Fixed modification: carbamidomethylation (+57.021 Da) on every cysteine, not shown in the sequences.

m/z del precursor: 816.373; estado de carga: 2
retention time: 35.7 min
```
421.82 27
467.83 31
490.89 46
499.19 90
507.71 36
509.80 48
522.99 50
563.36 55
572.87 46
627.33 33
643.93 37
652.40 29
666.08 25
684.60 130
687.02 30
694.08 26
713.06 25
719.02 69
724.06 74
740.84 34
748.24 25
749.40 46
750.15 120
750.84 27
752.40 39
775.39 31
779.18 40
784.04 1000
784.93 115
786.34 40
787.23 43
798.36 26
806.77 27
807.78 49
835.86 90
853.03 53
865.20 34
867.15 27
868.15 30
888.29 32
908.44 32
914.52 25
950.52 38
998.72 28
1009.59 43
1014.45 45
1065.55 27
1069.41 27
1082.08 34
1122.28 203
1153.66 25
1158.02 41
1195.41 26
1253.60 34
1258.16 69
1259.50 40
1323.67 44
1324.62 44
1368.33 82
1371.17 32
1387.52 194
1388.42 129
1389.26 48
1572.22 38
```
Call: ALDKSTYETIMDMN (confident, 99%)
Modified residues: none; Elemental formula: C68H110N16O26S2; From protein: Glutamyl aminopeptidase (C8U37_10145, A0A2T5IQW5); Location: 345-358; Taxon: Trichococcus patagoniensis; Observed mass: 1630.731 Da
Fragment assignments: 509.80 y4, 684.60 b12++, 724.06 y6, 750.15 b13++, 779.18 b7, 853.03 y7, 1122.28 b10, 1368.33 b12

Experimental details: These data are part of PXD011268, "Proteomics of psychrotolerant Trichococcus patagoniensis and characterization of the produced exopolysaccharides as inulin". In terms of species, the sample is from Trichococcus patagoniensis. Sample details: strain: DSM 18806T; material: cells; treatment: growth at 30 °C; extract: French press lysate, in-gel tryptic digest; fraction: gel slice c. The sample was digested using trypsin. The instrument was LTQ Orbitrap, and the fragmentation method was CID. Low-resolution MS/MS; allow 0.5 m/z on fragment masses.